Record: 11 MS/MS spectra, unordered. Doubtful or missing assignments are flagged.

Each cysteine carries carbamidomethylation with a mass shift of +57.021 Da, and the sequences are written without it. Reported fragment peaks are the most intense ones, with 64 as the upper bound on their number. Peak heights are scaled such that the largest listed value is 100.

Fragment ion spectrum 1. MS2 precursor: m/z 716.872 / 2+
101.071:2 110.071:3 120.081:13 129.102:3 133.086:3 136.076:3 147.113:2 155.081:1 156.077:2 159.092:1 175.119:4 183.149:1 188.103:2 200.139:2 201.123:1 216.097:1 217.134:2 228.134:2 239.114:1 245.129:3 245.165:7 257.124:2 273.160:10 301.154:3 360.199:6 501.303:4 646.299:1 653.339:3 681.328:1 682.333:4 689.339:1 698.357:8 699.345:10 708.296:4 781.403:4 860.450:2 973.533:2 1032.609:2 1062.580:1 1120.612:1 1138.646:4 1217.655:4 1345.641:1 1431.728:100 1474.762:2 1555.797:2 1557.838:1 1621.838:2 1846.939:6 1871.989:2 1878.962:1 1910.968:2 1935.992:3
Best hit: NTPFLYDLVITH
Reliability: likely, 75%
Lower-ranked matches: other, unlikely, 25%
Observed mass: 1431.729 Da
Explained peaks:
- 120.08: imm F
- 1217.66: y10
- 136.08: imm Y
- 110.07: imm H
- 973.53: y8
- 257.12: y2
- 860.45: y7
- 188.10: a2
- 156.08: y1
- 1120.61: y9
- 239.11: y2-18
- 216.10: b2

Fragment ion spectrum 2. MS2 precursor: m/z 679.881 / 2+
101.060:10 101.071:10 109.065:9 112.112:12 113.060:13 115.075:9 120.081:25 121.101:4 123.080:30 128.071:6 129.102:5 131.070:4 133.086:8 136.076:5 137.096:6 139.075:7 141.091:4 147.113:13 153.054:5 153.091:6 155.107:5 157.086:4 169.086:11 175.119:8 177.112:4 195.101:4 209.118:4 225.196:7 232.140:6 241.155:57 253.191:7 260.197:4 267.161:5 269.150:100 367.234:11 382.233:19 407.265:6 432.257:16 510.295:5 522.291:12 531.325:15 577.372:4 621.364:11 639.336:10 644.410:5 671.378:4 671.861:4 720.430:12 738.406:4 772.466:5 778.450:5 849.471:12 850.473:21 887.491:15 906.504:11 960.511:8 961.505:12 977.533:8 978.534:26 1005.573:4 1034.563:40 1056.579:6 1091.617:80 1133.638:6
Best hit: [Delta:H(2)C(2)]-LELQEVVDFLK
Reliability: probable, 90%
Observed mass: 1357.747 Da
Explained peaks:
- 269.15: b2
- 241.16: a2
- 120.08: imm F
- 382.23: b3
- 147.11: y1
- 849.47: y7
- 112.11: a1
- 720.43: y6
- 522.29: y4
- 621.36: y5
- 639.34: b5
- 101.07: imm Q
- 977.53: y8
- 960.51: y8-17
- 407.27: y3
- 510.30: b4
- 129.10: y1-18
- 738.41: b6
- 260.20: y2

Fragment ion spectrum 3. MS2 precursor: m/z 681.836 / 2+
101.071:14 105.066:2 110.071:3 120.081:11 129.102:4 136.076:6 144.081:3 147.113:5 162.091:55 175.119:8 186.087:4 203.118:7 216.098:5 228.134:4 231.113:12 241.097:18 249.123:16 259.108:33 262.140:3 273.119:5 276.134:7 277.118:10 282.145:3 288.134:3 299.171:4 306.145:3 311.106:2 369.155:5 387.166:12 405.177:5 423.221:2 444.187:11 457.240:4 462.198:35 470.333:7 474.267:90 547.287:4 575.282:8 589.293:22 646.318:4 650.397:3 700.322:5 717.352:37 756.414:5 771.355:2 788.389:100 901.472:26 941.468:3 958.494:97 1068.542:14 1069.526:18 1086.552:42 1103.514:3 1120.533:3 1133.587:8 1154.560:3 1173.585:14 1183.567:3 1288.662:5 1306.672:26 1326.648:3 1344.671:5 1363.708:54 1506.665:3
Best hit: [Acetyl]-FSQGLAQDPTTR
Reliability: probable, 85%
Lower-ranked matches: other, unlikely, 15%
Observed mass: 1361.657 Da
Explained peaks:
- 788.39: y7
- 958.49: y9
- 474.27: y4
- 162.09: a1
- 1086.55: y10
- 717.35: y6
- 462.20: b4
- 259.11: b2-18
- 901.47: y8
- 589.29: y5
- 1069.53: y10-17
- 249.12: a2
- 101.07: imm Q
- 1068.54: y10-18
- 1173.59: y11
- 387.17: b3-18
- 444.19: b4-18
- 120.08: imm F
- 277.12: b2
- 175.12: y1
- 575.28: b5
- 405.18: b3
- 700.32: y6-17
- 273.12: SQG internal
- 216.10: SQ internal
- 547.29: a5
- 186.09: QG internal
- 646.32: b6
- 457.24: y4-17
- 299.17: QGL internal
- 941.47: y9-17
- 771.36: y7-17

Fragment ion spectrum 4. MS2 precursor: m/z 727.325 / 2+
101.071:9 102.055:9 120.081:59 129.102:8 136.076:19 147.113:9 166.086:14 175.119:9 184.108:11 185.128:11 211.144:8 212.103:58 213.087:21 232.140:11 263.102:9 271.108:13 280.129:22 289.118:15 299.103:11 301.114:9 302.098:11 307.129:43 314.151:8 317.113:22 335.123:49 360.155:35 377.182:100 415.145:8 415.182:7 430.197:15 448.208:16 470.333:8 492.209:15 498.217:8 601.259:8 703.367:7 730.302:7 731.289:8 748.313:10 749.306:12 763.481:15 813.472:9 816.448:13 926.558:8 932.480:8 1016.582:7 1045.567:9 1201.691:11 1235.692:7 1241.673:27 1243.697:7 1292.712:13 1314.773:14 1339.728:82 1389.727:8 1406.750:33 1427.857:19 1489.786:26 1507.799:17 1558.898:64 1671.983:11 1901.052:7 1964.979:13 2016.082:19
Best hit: [Acetyl]-EYLNGELTDPNF
Reliability: possible, 60%
Lower-ranked matches: other, possible, 40%
Observed mass: 1452.635 Da
Explained peaks:
- 377.18: y3
- 120.08: imm F
- 335.12: b2
- 307.13: a2
- 360.16: y3-17
- 280.13: y2
- 317.11: b2-18
- 136.08: imm Y
- 448.21: b3
- 430.20: b3-18
- 492.21: y4
- 166.09: y1
- 748.31: b6
- 301.11: NGE internal
- 102.06: imm E
- 263.10: y2-17
- 601.26: b5-18
- 731.29: b6-17
- 730.30: b6-18

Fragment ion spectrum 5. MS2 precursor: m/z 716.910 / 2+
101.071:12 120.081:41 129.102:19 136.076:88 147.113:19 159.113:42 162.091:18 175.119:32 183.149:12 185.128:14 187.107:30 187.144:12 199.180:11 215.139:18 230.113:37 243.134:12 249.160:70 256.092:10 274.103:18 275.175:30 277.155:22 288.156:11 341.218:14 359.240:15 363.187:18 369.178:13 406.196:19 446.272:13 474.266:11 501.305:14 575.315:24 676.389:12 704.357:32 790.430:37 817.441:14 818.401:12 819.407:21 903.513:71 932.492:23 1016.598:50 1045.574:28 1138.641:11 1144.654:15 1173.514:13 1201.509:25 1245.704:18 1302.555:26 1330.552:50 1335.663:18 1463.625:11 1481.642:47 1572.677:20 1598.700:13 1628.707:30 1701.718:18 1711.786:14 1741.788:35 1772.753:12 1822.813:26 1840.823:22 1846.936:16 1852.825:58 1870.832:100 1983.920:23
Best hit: SVTQILNSLLSEK selected as M+1
Reliability: confident, 99%
Observed mass: 1431.805 Da (M+1 peak)
Explained peaks:
- 903.51: y8
- 1016.60: y9
- 159.11: a2
- 790.43: y7
- 187.11: b2
- 129.10: y1-18
- 147.11: y1
- 363.19: y3
- 1245.70: y11
- 1144.65: y10
- 341.22: ILN internal
- 101.07: imm Q
- 676.39: y6
- 1138.64: b11-18
- 288.16: b3

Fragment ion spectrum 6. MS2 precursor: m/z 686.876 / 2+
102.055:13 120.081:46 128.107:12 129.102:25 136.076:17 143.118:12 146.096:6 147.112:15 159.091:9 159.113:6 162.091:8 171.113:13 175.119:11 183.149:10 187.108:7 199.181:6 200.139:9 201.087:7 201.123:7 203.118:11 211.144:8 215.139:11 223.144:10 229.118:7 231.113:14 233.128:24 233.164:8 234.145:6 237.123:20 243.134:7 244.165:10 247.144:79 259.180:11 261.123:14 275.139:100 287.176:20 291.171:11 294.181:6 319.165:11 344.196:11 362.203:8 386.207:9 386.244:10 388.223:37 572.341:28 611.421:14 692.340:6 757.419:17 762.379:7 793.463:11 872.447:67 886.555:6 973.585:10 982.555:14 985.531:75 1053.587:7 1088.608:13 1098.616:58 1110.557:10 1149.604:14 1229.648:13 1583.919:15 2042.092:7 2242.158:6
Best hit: [Delta:H(2)C(2)]-TFLIDANPLQSK
Reliability: possible, 60%
Lower-ranked matches: other, possible, 40%
Observed mass: 1371.737 Da
Explained peaks:
- 275.14: b2
- 247.14: a2
- 985.53: y9
- 872.45: y8
- 1098.62: y10
- 120.08: imm F
- 388.22: b3
- 572.34: y5
- 129.10: y1-18
- 757.42: y7
- 147.11: y1
- 344.20: y3-18
- 183.15: PL-28 internal
- 211.14: PL internal
- 362.20: y3
- 229.12: ID internal
- 201.12: ID-28 internal
- 234.15: y2

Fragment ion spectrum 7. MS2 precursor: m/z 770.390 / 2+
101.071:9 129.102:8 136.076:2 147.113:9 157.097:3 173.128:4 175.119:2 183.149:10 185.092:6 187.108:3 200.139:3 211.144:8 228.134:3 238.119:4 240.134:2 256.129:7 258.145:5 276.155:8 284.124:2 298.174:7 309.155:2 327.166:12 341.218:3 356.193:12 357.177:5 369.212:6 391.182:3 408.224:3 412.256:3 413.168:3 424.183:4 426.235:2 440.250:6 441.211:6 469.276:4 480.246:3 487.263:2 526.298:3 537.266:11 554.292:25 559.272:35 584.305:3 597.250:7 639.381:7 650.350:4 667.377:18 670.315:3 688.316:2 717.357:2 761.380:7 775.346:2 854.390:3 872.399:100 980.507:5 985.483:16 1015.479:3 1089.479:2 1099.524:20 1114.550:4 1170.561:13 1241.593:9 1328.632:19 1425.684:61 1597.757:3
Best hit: [Delta:H(2)C(2)]-GVGSVVAVDQDPNTR
Reliability: unlikely, 35%
Lower-ranked matches: other, likely, 65%
Observed mass: 1538.765 Da
Explained peaks:
- 327.17: b4
- 101.07: imm Q
- 761.38: precursor-18^2+
- 1114.55: y10
- 1015.48: y9
- 408.22: b5-18
- 309.16: b4-18
- 426.24: b5
- 175.12: y1
- 240.13: b3
- 487.26: y4

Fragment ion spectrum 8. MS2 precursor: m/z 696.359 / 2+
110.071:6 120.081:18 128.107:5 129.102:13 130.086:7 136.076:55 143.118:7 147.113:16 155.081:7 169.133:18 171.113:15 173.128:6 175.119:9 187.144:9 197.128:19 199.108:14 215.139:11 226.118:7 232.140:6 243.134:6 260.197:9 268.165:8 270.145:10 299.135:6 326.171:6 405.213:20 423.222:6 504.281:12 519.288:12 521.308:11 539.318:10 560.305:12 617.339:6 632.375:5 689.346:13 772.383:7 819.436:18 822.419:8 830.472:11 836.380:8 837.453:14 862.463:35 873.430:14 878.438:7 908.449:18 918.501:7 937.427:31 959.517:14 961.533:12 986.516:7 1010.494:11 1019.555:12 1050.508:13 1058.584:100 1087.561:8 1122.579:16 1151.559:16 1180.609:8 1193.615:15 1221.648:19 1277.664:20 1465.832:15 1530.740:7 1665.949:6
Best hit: [Delta:H(2)C(2)]-TAAYETLNEVVR
Reliability: unlikely, 30%
Lower-ranked matches: other, likely, 70%
Observed mass: 1390.703 Da
Explained peaks:
- 136.08: imm Y
- 1122.58: y9
- 171.11: a2
- 1193.62: y10
- 199.11: b2
- 959.52: y8
- 830.47: y7
- 270.15: b3
- 175.12: y1

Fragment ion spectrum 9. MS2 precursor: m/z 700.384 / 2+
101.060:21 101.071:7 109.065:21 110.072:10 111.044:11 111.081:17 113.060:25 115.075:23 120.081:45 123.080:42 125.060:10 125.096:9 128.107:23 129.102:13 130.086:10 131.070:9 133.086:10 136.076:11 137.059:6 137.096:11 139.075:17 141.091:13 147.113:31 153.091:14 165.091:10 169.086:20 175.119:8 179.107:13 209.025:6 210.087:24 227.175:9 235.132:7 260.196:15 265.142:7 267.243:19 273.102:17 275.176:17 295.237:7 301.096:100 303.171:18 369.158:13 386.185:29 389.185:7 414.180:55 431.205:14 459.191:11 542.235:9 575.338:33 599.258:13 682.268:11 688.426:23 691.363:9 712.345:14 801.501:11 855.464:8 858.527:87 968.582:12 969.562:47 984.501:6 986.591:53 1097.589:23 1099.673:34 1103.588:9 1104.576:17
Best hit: [Delta:H(2)C(2)]-CNIQGLISDLIK
Reliability: probable, 90%
Observed mass: 1398.753 Da
Explained peaks:
- 301.10: b2
- 858.53: y8
- 414.18: b3
- 986.59: y9
- 969.56: y9-17
- 1099.67: y10
- 575.34: y5
- 147.11: y1
- 386.19: a3
- 688.43: y6
- 273.10: a2
- 260.20: y2
- 712.35: b6
- 599.26: b5
- 129.10: y1-18
- 968.58: y9-18
- 801.50: y7
- 130.09: y1-17
- 542.24: b4
- 227.18: LI internal
- 101.07: imm Q

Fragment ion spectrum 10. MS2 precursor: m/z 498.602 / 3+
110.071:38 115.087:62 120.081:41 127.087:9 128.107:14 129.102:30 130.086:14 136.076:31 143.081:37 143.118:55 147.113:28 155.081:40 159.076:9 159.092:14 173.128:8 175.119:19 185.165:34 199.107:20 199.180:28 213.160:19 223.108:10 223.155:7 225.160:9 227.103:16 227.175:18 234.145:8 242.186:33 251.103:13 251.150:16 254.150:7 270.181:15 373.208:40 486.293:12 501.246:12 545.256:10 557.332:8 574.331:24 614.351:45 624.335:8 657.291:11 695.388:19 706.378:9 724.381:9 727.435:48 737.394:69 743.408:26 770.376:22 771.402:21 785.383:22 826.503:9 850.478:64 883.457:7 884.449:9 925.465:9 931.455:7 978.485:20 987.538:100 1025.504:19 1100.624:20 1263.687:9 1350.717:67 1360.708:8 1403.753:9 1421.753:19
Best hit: AASYIHLYSAQLR selected as M+1
Reliability: confident, 99%
Observed mass: 1492.784 Da (M+1 peak)
Explained peaks:
- 987.54: y8
- 737.39: y6
- 1350.72: y11
- 850.48: y7
- 115.09: a2
- 110.07: imm H
- 143.08: b2
- 136.08: imm Y
- 574.33: y5
- 1100.62: y9
- 1421.75: y12
- 175.12: y1
- 501.25: SYIH internal
- 1263.69: y10
- 1403.75: y12-18

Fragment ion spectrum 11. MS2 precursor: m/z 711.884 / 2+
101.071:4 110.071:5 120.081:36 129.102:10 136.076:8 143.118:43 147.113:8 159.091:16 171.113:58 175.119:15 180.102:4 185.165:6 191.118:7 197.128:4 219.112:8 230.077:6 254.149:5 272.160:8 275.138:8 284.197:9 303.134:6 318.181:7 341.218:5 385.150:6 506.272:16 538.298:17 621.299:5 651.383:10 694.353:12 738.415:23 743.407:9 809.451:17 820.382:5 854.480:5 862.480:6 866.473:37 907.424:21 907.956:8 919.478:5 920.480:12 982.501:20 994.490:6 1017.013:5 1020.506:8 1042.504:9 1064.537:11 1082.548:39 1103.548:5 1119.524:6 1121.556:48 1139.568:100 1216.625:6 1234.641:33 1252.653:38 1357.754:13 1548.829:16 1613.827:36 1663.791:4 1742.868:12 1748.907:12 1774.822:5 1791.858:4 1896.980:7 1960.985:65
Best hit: LM[Oxidation]GLELKDPSFR selected as M+1
Reliability: unlikely, 25%
Lower-ranked matches: VIQGESVSFGSGKK, unlikely, 5%; other, likely, 70%
More than one peptide fits the precursor and some of the fragments.
Observed mass: 1421.753 Da (M+1 peak)
Explained peaks, taking the likeliest candidate:
- 1082.55: b10-18
- 120.08: imm F
- 506.27: y4
- 175.12: y1
- 862.48: y7
- 254.15: b3-64
- 621.30: y5
- 197.13: b2-64

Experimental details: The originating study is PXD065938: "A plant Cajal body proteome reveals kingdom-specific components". Species sampled: Nicotiana benthamiana. The peptides come from proteins digested with trypsin. Fragment peaks have been charge-reduced to 1+ wherever their charge could be determined.